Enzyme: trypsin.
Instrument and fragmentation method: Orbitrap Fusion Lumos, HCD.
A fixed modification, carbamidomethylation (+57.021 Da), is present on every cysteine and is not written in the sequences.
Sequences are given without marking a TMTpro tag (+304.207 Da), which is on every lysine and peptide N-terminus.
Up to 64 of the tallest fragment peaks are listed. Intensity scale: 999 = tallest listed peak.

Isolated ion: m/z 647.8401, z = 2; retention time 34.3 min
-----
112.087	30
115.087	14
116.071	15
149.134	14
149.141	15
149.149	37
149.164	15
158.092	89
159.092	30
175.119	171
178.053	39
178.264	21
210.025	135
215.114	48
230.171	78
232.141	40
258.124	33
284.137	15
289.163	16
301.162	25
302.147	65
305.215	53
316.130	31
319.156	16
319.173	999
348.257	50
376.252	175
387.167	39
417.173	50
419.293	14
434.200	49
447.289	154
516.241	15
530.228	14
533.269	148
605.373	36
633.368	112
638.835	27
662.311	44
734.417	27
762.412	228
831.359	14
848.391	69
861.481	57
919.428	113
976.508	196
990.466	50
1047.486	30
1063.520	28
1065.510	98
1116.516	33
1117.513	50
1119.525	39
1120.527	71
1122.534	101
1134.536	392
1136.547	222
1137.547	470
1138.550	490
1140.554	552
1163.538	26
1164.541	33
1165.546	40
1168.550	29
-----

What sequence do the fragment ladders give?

In neutral form, the 2+ precursor at m/z 647.8401 has a mass of 1293.666 Da.

y-ion ladder, read starting at the C-terminus, from H2O plus a proton (19.018):
y1 175.119: +156.101 = R
y2 232.141: +57.022 = G
y3 319.173: +87.032 = S
y4 434.200: +115.027 = D
y5 533.269: +99.069 = V
y6 662.311: +129.042 = E
y7 848.391: +186.080 = W
y8 919.428: +71.037 = A
Last y -> MH+ (whole peptide): 375.24 = A with the terminal +304.21

b-ion ladder, read starting at the N-terminus, from a single proton (1.007):
b1 376.252: +375.245 = A with the terminal +304.21
b2 447.289: +71.037 = A
b3 633.368: +186.079 = W
b4 762.412: +129.044 = E
b5 861.481: +99.069 = V
b6 976.508: +115.027 = D
Going from the last b ion to the whole peptide (MH+ minus water): 300.15 = a gap, left open

The assignment is AAWEVDSGR, and calculation gives its mass as 1293.664 Da.

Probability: 99%
Matched peaks:
* 319.173 = y3
* 762.412 = b4
* 976.508 = b6
* 376.252 = b1
* 175.119 = y1
* 447.289 = b2
* 533.269 = y5
* 919.428 = y8
* 633.368 = b3
* 158.092 = y1-NH3
* 848.391 = y7
* 302.147 = y3-NH3
* 861.481 = b5
* 305.215 = intact tag
* 417.173 = y4-NH3
* 348.257 = a1
* 434.200 = y4
* 215.114 = y2-NH3
* 662.311 = y6
* 232.141 = y2
* 387.167 = int. AWE
* 605.373 = a3
* 258.124 = int. AW
* 316.130 = int. WE
* 159.092 = W immonium
* 112.087 = R-NH3 immonium
* 734.417 = a4
* 638.835 = p-H2O^2
* 301.162 = y3-H2O
* 516.241 = y5-NH3
* 419.293 = a2
* 530.228 = int. WEVD
* 831.359 = y7-NH3